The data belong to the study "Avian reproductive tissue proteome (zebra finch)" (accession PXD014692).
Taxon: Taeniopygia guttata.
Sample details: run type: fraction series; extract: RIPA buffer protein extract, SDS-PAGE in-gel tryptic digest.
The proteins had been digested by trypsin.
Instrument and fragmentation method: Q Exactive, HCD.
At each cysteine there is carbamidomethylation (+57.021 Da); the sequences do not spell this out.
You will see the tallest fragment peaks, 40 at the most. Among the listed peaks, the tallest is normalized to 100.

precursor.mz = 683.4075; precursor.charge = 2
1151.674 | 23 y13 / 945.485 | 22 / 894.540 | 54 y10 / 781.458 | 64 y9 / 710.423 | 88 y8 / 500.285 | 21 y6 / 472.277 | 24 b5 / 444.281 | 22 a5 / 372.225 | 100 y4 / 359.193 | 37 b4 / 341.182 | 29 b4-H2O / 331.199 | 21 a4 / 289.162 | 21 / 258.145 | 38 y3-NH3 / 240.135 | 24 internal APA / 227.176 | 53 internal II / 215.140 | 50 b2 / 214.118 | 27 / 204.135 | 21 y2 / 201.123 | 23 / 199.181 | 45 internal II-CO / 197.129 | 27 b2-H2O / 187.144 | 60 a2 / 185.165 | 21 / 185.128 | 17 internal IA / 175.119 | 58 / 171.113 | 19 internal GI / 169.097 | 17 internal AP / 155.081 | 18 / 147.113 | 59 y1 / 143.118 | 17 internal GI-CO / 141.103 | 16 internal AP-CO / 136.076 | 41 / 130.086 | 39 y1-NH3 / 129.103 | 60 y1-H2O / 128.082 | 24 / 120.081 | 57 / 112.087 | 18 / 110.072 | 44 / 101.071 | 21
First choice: ITSGIIAPLGAPAGK
P(correct): 99%
Calculated monoisotopic mass: 1364.8028 Da | Precursor mass error: -1.7 ppm | Bonds covered: 9 of 14 | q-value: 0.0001 | Protein: Proteasome inhibitor PI31 subunit (PSMF1, H0Z938) | Taxon: Taeniopygia guttata | Neutral mass: 1364.800 Da | Order taken from the database: I1-T2, S3-G4, P8-L9, G10-A11, P12-A13